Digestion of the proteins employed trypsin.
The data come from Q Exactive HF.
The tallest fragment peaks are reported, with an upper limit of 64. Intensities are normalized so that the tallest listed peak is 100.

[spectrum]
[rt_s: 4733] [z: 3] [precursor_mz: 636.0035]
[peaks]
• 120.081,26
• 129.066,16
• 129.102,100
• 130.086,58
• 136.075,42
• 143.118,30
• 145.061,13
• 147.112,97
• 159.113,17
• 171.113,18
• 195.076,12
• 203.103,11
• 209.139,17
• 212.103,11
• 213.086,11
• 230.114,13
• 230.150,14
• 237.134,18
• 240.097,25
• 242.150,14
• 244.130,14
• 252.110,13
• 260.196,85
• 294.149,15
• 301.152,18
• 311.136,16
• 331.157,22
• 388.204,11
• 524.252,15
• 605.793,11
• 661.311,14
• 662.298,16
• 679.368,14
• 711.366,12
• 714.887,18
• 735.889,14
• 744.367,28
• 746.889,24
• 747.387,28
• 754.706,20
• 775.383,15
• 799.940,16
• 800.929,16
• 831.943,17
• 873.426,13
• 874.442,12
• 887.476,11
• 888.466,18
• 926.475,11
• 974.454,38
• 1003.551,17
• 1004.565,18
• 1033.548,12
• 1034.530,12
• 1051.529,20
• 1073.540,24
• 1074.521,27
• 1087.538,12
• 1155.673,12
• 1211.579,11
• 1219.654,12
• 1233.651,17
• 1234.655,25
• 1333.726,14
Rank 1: SGVGIAAMSVMRPELIM(+15.99)K (good, 90%); SGVGIAAMSVM(+15.99)RPELIMK (speculative, 5%)
Modifications: oxidation on M17 | Calculated monoisotopic mass: 1904.9886 Da | Explained intensity: 36% | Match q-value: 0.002 | Measured neutral mass: 1904.989 Da | Residues the ladder does not order: S1-G2, A7-M8, S9-V10, M11-I16
Annotation under the best match: y1-H2O+ (129.102), y1-NH3+ (130.086), b2+ (145.061), y1+ (147.112), y2-CH4SO+ (230.150), int. GIA (242.150), b3+ (244.130), y2+ (294.149), b4+ (301.152), y12-CH4SO++ (679.368), y12++ (711.366), y13-CH4SO++ (714.887), y13++ (746.889), y13++ 13C (747.387), y15-CH4SO++ (799.940), y15++ (831.943), y8+ (1033.548), y10+ (1219.654)